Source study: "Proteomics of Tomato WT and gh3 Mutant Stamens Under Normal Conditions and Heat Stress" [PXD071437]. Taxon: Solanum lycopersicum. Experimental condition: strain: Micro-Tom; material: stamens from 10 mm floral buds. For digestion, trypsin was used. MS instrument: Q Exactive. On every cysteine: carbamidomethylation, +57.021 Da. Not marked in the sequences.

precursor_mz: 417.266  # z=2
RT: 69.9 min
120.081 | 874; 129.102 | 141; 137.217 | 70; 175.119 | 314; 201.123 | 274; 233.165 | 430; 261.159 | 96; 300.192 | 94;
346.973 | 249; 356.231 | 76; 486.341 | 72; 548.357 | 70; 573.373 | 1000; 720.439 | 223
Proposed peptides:
1) LFSIVVR	0.80
2) LFLKANK	0.15
The evidence is split between these peptides.
Measured neutral mass: 832.517 Da
Matched peaks, taking the likeliest candidate: 120.08 (imm F), 175.12 (y(1)), 201.12 (int(SI)), 233.17 (a(2)), 261.16 (b(2)), 300.19 (int(SIV)), 356.23 (y(3)-NH3), 486.34 (y(4)), 573.37 (y(5)), 720.44 (y(6))